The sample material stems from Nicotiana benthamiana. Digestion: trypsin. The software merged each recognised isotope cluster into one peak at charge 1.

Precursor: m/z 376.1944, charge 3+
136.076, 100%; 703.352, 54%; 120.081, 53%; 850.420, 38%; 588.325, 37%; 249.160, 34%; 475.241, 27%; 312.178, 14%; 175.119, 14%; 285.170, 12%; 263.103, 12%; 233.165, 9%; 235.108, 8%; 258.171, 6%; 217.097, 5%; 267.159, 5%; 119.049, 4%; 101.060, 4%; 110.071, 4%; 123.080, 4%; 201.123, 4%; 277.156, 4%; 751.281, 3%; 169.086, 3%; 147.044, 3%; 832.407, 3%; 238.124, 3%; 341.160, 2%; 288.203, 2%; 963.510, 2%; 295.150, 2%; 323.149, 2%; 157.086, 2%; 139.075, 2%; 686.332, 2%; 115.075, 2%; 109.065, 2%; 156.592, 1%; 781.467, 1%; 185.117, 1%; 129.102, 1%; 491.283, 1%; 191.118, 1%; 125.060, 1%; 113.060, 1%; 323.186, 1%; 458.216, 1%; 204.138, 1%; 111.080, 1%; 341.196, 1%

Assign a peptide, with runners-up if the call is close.
YIFDLYHR
Match probability: 0.99

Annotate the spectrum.
imm. Y 136.076, y5 703.352, imm. F 120.081, y6 850.420, y4 588.325, a2 249.160, y3 475.241, y2 312.178, y1 175.119, int(FD) 263.103, int(FD-CO) 235.108, imm. H 110.071, b2 277.156, y6-H2O 832.407, y3²⁺ 238.124, y7 963.510, y2-NH3 295.150, y5-NH3 686.332, y2²⁺ 156.592, y3-NH3 458.216